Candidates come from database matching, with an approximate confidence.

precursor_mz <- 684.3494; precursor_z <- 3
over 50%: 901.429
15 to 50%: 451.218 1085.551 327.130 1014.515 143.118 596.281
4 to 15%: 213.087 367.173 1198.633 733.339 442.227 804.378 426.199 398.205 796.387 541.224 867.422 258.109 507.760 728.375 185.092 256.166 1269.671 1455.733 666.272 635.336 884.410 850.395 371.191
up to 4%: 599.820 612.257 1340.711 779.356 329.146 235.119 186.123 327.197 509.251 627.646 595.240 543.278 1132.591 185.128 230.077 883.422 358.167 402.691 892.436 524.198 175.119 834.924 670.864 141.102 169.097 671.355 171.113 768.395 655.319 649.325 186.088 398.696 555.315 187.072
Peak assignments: 175.12 = y1 +R, 509.25 = y4 +YNG, 596.28 = y5 +S, 733.34 = y6 +H, 367.17 = y6²⁺, 804.38 = y7 +A, 402.69 = y7²⁺, 901.43 = y8 +P, 451.22 = y8²⁺, 1014.52 = y9 +L, 507.76 = y9²⁺, 1085.55 = y10 +A, 543.28 = y10²⁺, 1198.63 = y11 +L, 599.82 = y11²⁺, 1269.67 = y12 +A, 635.34 = y12²⁺, 1340.71 = y13 +A, 670.86 = y13²⁺, 834.92 = y16²⁺ +NVD, 892.44 = y17²⁺ +D, 627.65 = y18³⁺ +P, 171.11 = b2 +GI, 358.17 = y6-H2O²⁺, 883.42 = y8-H2O, 884.41 = y8-NH3, 1132.59 = b12-H2O, 143.12 = a2, 141.10 = int. PA-CO, 169.10 = int. PA, 185.09 = int. PD-CO, 185.13 = int. AL, 187.07 = int. DA, 213.09 = int. PD, 230.08 = int. DN, 256.17 = int. AAL, 258.11 = int. DAA, 327.13 = int. PDN, 329.15 = int. DNV, 371.19 = int. DAAL, 426.20 = int. PDNV, 541.22 = int. PDNVD
Best candidate: GIPDNVDAALALPAHSYNGR
How sure: very high
Other contenders: none
PTMs: none | Formula: C89H139N27O29 | Monoisotopic mass: 2050.0232 Da | Precursor mass error: +1.5 ppm | Bond coverage: 14 of 19 | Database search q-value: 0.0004 | Observed mass: 2050.026 Da | Residues the ladder does not order: G1-I2, N5-D7, Y17-G19

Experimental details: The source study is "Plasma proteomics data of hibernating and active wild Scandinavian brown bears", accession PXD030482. The sample originates from Ursus arctos arctos. The peptides come from proteins digested with trypsin. Which instrument and fragmentation? Q Exactive HF and HCD.